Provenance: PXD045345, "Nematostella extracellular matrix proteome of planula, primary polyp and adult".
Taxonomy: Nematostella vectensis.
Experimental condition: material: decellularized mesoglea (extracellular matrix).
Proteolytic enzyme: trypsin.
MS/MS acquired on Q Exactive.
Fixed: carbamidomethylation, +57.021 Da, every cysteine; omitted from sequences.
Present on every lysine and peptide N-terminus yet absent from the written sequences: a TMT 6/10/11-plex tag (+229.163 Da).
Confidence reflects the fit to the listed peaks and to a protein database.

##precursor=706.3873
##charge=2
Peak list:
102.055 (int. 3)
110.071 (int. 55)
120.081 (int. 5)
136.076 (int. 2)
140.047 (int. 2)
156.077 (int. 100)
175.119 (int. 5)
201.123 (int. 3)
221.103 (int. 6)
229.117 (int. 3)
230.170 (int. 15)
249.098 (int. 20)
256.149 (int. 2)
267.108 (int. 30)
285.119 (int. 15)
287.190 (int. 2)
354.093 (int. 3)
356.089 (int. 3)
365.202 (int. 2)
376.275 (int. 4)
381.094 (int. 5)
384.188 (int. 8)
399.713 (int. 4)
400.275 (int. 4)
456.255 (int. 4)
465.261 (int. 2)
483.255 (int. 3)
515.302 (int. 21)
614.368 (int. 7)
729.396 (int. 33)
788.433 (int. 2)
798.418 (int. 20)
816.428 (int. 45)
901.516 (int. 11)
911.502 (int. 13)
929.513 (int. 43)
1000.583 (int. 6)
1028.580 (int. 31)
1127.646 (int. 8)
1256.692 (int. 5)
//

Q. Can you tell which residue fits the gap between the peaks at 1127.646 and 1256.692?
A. The distance between the peaks is 129.046, which fits the residue mass of glutamate (E), 129.043.

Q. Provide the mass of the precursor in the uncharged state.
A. 1410.760 Da, calculated as (m/z − 1.00728) × 2.

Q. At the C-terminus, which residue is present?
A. Histidine (H).

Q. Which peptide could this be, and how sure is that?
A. GLDVDSLVVEH
Match probability: 0.99
Runners-up: none

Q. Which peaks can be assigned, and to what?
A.
mz,ion
102.06,imm. E
110.07,imm. H
156.08,y1
201.12,int SL
229.12,int LD
230.17,intact tag
267.11,y2-H2O
285.12,y2
287.19,b1
384.19,y3
400.28,b2
483.26,y4
515.30,b3
614.37,b4
729.40,b5
788.43,a6
798.42,b6-H2O
816.43,b6
901.52,a7
911.50,b7-H2O
929.51,b7
1000.58,a8
1028.58,b8
1127.65,b9
1256.69,b10

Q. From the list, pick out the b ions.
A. b1, b2, b3, b4, b5, b6, b7, b8, b9 and b10.

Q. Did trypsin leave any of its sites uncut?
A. None present.

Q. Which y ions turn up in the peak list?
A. y1, y2, y3 and y4.